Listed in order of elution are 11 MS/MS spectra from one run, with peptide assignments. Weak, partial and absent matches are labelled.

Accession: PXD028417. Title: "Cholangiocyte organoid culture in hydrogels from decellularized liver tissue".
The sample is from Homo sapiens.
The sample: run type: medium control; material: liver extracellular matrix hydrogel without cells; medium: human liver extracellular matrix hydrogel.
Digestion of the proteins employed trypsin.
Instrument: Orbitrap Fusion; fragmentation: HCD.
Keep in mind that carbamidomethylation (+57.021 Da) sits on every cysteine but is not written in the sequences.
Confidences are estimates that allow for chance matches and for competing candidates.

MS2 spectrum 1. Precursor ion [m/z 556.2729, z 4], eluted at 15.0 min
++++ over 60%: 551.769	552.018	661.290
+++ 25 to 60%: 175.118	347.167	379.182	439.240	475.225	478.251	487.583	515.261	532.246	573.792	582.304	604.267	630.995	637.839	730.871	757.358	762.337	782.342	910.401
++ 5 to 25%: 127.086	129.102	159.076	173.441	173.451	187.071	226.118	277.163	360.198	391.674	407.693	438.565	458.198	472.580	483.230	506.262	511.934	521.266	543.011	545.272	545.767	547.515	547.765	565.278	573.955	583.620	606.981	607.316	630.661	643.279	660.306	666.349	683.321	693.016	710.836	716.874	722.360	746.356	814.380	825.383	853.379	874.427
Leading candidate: GTPGTRGPRGDPGEAGPQGDQGR picked at isotope +2 (0.90)
Formula: C88H142N34O34 | Protein's organism: Homo sapiens
Fragment ions:
ion	m/z
b2	159.076
y1	175.118
y3	360.198
y7²⁺	379.182
y8²⁺	407.693
y4-NH3	458.198
y4	475.225
y5	532.246
y6-NH3	643.279
y6	660.306
y7	757.358
y8	814.380

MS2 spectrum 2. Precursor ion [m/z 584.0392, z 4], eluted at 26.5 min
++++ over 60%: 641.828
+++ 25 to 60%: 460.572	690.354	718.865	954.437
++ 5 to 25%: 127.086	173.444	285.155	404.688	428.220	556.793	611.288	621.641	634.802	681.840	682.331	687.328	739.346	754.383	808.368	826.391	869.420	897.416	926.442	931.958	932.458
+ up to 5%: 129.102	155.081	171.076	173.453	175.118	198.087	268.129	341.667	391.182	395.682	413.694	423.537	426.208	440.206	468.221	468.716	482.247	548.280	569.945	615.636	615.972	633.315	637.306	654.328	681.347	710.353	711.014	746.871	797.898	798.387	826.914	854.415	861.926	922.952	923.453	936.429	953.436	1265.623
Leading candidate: RGPNGEAGSAGPP[Oxidation]GPP[Oxidation]GLRGSP[Oxidation]GSR (0.35)
Fragment ions:
ion	m/z
internal-GP-CO	127.086
internal-GP	155.081
internal-P[Oxidation]G	171.076
y1	175.118
internal-GPP[Oxidation]	268.129
b7²⁺	341.667
b9-H2O²⁺	404.688
b9²⁺	413.694
y13³⁺	428.220
b10-H2O²⁺	440.206
y14³⁺	460.572
b11-H2O²⁺	468.716
b5	482.247
y11-NH3²⁺	548.280
y11²⁺	556.793
b6	611.288
y13-NH3²⁺	633.315
y13²⁺	641.828
a7	654.328
y14-H2O²⁺	681.347
y14-NH3²⁺	681.840
b7	682.331
y14²⁺	690.354
y15-NH3²⁺	710.353
y15²⁺	718.865
b8	739.346
y16²⁺	754.383
y17²⁺	797.898
b9-H2O	808.368
y19²⁺	861.926
a10	869.420
b10	897.416
y20²⁺	926.442
b11-H2O	936.429
b11	954.437
y13-NH3	1265.623

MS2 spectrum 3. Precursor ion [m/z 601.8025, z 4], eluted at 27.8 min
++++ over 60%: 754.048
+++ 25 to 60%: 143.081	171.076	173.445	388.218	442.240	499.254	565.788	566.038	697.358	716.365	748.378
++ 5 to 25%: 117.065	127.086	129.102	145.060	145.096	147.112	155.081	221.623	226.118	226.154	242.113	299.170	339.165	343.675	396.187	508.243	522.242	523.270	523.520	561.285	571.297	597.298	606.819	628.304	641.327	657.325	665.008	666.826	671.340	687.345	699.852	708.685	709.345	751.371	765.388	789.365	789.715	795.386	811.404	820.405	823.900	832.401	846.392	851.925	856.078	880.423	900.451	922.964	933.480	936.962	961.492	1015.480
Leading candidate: GSP[Oxidation]GPAGPKGSPGEAGRP[Oxidation]GEAGLP[Oxidation]GAK (0.65) or GSPGP[Oxidation]AGPKGSPGEAGRP[Oxidation]GEAGLP[Oxidation]GAK (0.05)
Localization is not certain.
Fragment ions under the best match:
ion	m/z
a2	117.065
internal-GP-CO	127.086
y1-H2O	129.102
internal-P[Oxidation]G-CO	143.081
b2	145.060
y1	147.112
internal-GP	155.081
internal-P[Oxidation]G	171.076
internal-GPA	226.118
internal-PK	226.154
internal-GSP	242.113
internal-P[Oxidation]GPA	339.165
y4	388.218
internal-P[Oxidation]GPAG	396.187
y16³⁺	499.254
y25⁴⁺	565.788
y25⁴⁺ iso1	566.038
y12²⁺	571.297
precursor-H2O⁴⁺	597.298
y13²⁺	606.819
y21³⁺	641.327
y22³⁺	665.008
y14²⁺	671.340
y23³⁺	697.358
y15²⁺	699.852
y24³⁺	716.365
y16²⁺	748.378
y25³⁺	754.048
b9	765.388
b18²⁺	795.386
y18-H2O²⁺	811.404
y18²⁺	820.405
b19²⁺	823.900
y21²⁺	961.492

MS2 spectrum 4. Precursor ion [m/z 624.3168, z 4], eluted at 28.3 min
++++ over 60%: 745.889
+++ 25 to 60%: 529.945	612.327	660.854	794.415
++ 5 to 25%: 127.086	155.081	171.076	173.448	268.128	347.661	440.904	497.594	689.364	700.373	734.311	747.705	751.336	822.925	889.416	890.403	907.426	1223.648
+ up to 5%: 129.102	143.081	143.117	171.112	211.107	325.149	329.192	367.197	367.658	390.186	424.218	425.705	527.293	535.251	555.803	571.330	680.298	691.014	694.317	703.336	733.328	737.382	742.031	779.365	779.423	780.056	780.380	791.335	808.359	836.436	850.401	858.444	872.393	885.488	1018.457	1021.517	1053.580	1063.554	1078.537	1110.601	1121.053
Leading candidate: VGPP[Oxidation]GPSGNAGPP[Oxidation]GPP[Oxidation]GPAGKEGGKGPR (0.85)
Formula: C106H168N34O36 | Precursor error: +0.8 ppm | Protein's organism: Homo sapiens
Fragment ions:
ion	m/z
internal-GP-CO	127.086
a2	129.102
internal-P[Oxidation]G-CO	143.081
internal-GP	155.081
internal-P[Oxidation]G	171.076
internal-PP[Oxidation]	211.107
internal-GPP[Oxidation]	268.128
internal-GPP[Oxidation]G	325.149
y3	329.192
b4	367.197
b5	424.218
y14³⁺	440.904
y16³⁺	497.594
y11²⁺	527.293
y17³⁺	529.945
internal-PP[Oxidation]GPP[Oxidation]G	535.251
y12²⁺	555.803
y6	571.330
y13²⁺	612.327
y14²⁺	660.854
y15²⁺	689.364
y23³⁺	691.014
y7	700.373
y16-NH3²⁺	737.382
y16²⁺	745.889
y25³⁺	747.705
b9	779.365
y26³⁺	780.056
y17²⁺	794.415
y18²⁺	822.925
b10	850.401
y19²⁺	858.444
y9	885.488
b11-H2O	889.416
b11-NH3	890.403
b11	907.426
y11	1053.580
y12	1110.601
y25²⁺	1121.053
y13	1223.648

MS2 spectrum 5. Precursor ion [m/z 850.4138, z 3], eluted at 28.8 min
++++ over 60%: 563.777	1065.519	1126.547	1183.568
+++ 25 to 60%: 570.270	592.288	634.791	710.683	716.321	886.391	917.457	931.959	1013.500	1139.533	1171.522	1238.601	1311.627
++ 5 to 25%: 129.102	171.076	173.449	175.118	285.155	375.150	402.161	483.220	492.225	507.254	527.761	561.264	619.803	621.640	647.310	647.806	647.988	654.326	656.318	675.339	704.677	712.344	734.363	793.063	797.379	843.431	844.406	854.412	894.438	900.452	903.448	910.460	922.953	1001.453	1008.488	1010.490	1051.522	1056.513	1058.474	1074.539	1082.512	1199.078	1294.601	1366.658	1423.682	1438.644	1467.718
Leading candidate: GDTGAKGEP[Oxidation]GPVGVQGP[Oxidation]P[Oxidation]GPAGEEGKR (0.75)
Fragment ions:
ion	m/z
internal-P[Oxidation]G	171.076
y1	175.118
internal-GVQ	285.155
b5	402.161
b11-H2O²⁺	483.220
b11²⁺	492.225
y10²⁺	507.254
b13-H2O²⁺	561.264
y11²⁺	563.777
b13²⁺	570.270
y12²⁺	592.288
b14²⁺	619.803
y13-H2O²⁺	647.310
y13-NH3²⁺	647.806
y13²⁺	656.318
y6	675.339
b16²⁺	712.344
b8	716.321
y15²⁺	734.363
y25³⁺	793.063
y8	843.431
precursor-H2O³⁺	844.406
b10	886.391
y9	900.452
y19²⁺	917.457
y21²⁺	1010.490
y10	1013.500
y22²⁺	1074.539
b12	1082.512
y11	1126.547
b13	1139.533
y12	1183.568
b14	1238.601
y13-NH3	1294.601
y13	1311.627
b15	1366.658
b16	1423.682
y15	1467.718

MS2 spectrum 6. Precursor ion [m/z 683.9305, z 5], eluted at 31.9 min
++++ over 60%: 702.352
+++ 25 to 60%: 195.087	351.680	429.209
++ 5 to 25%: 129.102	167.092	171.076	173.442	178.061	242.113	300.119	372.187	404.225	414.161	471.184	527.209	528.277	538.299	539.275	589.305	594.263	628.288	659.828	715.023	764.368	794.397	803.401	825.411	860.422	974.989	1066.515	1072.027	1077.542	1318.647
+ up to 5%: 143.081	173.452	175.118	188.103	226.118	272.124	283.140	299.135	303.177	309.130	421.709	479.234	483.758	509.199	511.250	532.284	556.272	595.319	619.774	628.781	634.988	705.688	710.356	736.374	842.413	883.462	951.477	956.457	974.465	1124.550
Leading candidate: GHNGLDGLKGQP[Oxidation]GAP[Oxidation]GVKGEP[Oxidation]GAP[Oxidation]GENGTP[Oxidation]GQTGAR (0.70)
Fragment ions:
ion	m/z
internal-P[Oxidation]G-CO	143.081
a2	167.092
internal-P[Oxidation]G	171.076
y1	175.118
b2	195.087
internal-QP[Oxidation]	242.113
internal-GTP[Oxidation]	272.124
internal-GQP[Oxidation]	299.135
internal-GEP[Oxidation]	300.119
y3	303.177
b3	309.130
y7²⁺	351.680
y4	404.225
internal-P[Oxidation]GEN	414.161
y9-H2O²⁺	421.709
internal-P[Oxidation]GENG	471.184
b5	479.234
internal-P[Oxidation]GAP[Oxidation]GV	511.250
y5	532.284
b11²⁺	539.275
y6	589.305
b6	594.263
y13-H2O²⁺	628.288
y13-NH3²⁺	628.781
b14²⁺	659.828
y7	702.352
b23³⁺	715.023
a8	736.374
b8	764.368
b17²⁺	794.397
y8	803.401
y9-H2O	842.413
y9	860.422
b20²⁺	951.477
y10-H2O	956.457
y10	974.465
b23²⁺	1072.027
b11	1077.542
b14	1318.647

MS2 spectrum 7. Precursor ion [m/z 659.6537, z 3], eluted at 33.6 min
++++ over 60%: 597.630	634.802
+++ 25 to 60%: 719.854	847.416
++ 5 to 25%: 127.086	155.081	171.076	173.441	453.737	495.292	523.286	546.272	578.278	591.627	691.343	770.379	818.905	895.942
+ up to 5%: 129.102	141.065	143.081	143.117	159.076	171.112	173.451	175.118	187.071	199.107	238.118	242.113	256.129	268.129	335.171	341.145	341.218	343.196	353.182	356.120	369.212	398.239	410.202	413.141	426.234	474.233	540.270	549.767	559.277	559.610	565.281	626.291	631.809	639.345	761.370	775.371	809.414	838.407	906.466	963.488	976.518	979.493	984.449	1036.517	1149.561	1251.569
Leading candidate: GEPGPTGLP[Oxidation]GPP[Oxidation]GERGGP[Oxidation]GSR (0.75)
Fragment ions:
ion	m/z
internal-PG-CO	127.086
internal-P[Oxidation]G-CO	143.081
internal-GL-CO	143.117
internal-PG	155.081
a2	159.076
internal-P[Oxidation]G	171.076
internal-GL	171.112
y1	175.118
b2	187.071
internal-PT	199.107
a3	256.129
internal-P[Oxidation]GP	268.129
b4	341.145
internal-PGPT	353.182
internal-PTGL	369.212
internal-PGPTG	410.202
internal-PGPTGL	523.286
y11²⁺	549.767
y18³⁺	565.281
y12²⁺	578.278
y19³⁺	597.630
y13-NH3²⁺	626.291
y13²⁺	634.802
y14²⁺	691.343
y15²⁺	719.854
y16-H2O²⁺	761.370
y16²⁺	770.379
y17²⁺	818.905
y18-H2O²⁺	838.407
y18²⁺	847.416
y19²⁺	895.942
y10-NH3	984.449
y13-NH3	1251.569

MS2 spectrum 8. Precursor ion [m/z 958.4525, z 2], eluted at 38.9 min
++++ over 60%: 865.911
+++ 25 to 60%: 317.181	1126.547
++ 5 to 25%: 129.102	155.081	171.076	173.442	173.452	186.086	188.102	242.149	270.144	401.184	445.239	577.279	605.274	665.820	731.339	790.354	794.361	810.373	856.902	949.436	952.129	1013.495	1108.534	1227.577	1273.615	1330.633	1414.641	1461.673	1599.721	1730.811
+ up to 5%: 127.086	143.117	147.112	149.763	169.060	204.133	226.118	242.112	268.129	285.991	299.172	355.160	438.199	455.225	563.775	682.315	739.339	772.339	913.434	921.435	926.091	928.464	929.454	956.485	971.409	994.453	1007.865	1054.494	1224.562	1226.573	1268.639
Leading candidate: GQP[Oxidation]GVMGFP[Oxidation]GPKGNDGAP[Oxidation]GK (0.70)
Fragment ions:
ion	m/z
internal-GP-CO	127.086
y1-H2O	129.102
y1	147.112
internal-GP	155.081
b2-NH3	169.060
internal-P[Oxidation]G	171.076
b2	186.086
y2	204.133
internal-QP[Oxidation]	242.112
internal-P[Oxidation]GP	268.129
internal-P[Oxidation]GV	270.144
y3-H2O	299.172
y3	317.181
internal-P[Oxidation]GVM	401.184
b5-NH3	438.199
y5	445.239
b5	455.225
y12²⁺	563.775
internal-P[Oxidation]GVMGF	605.274
y14²⁺	665.820
y8	731.339
b8-H2O	772.339
b8	790.354
y18²⁺	865.911
y19-NH3²⁺	921.435
precursor-H2O²⁺	949.436
y10	956.485
y11	1013.495
y12-H2O	1108.534
y12	1126.547
y13	1273.615
y14	1330.633
y15	1461.673
b17	1599.721
y18	1730.811

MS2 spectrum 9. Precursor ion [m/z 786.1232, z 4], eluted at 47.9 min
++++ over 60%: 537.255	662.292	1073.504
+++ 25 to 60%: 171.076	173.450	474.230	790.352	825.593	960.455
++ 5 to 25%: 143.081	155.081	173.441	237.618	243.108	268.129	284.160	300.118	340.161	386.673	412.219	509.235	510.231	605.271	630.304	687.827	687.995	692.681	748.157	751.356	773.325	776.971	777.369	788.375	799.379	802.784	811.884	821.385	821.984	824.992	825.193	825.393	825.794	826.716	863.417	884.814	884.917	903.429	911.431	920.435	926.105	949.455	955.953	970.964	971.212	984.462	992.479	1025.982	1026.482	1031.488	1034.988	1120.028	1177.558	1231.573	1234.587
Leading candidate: GGAGPP[Oxidation]GPEGGKGAAGPP[Oxidation]GPP[Oxidation]GAAGTP[Oxidation]GLQGMP[Oxidation]GER (0.35)
Fragment ions:
ion	m/z
internal-AA	143.081
internal-GP	155.081
internal-P[Oxidation]G	171.076
y4²⁺	237.618
b4	243.108
internal-GPP[Oxidation]	268.129
internal-P[Oxidation]GL	284.160
internal-P[Oxidation]GE	300.118
b5	340.161
y7-H2O²⁺	386.673
internal-P[Oxidation]GLQ	412.219
y4	474.230
internal-P[Oxidation]GPP[Oxidation]GA	509.235
b7	510.231
y10²⁺	537.255
y5	605.271
y6	662.292
b19²⁺	751.356
y7-NH3	773.325
y7	790.352
y17-H2O²⁺	811.884
b22²⁺	884.917
y8	903.429
b23-H2O²⁺	911.431
b23²⁺	920.435
b24²⁺	955.953
y9	960.455
b25²⁺	984.462
b26-H2O²⁺	1025.982
b26-NH3²⁺	1026.482
b26²⁺	1034.988
y10	1073.504
b28²⁺	1120.028
b15	1177.558
y12	1231.573
b16	1234.587

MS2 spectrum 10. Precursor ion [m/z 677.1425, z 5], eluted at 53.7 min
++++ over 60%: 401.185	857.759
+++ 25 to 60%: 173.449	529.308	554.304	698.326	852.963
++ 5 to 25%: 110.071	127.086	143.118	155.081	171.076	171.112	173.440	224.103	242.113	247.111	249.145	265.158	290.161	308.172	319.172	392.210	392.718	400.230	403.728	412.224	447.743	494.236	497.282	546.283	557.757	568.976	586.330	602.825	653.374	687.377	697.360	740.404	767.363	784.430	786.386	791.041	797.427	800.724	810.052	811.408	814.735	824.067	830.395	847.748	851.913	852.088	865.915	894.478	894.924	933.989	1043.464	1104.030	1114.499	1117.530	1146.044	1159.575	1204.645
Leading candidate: GLHGEFGLP[Oxidation]GPAGPRGERGPP[Oxidation]GESGAAGPTGPIGSR (0.25)
Fragment ions:
ion	m/z
imm(H)	110.071
a2	143.118
b2	171.112
y5²⁺	265.158
b3-H2O	290.161
b3	308.172
y3	319.172
y8²⁺	392.718
y9-H2O²⁺	412.224
y10-H2O²⁺	447.743
b5	494.236
y5	529.308
y6	586.330
y7	687.377
b7	698.326
y8	784.430
b8	811.408
b26³⁺	824.067
b27³⁺	847.748
y28³⁺	857.759
y10-H2O	894.478

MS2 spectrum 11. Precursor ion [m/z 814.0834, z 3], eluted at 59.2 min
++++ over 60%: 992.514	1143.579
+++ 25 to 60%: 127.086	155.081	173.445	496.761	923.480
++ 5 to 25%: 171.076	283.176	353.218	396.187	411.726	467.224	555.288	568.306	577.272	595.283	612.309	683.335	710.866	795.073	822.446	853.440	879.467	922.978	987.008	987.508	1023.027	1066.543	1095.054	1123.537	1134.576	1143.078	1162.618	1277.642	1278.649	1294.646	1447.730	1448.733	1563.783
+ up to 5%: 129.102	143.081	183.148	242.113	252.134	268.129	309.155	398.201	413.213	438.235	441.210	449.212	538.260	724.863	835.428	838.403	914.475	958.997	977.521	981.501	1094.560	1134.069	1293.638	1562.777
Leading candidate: not identified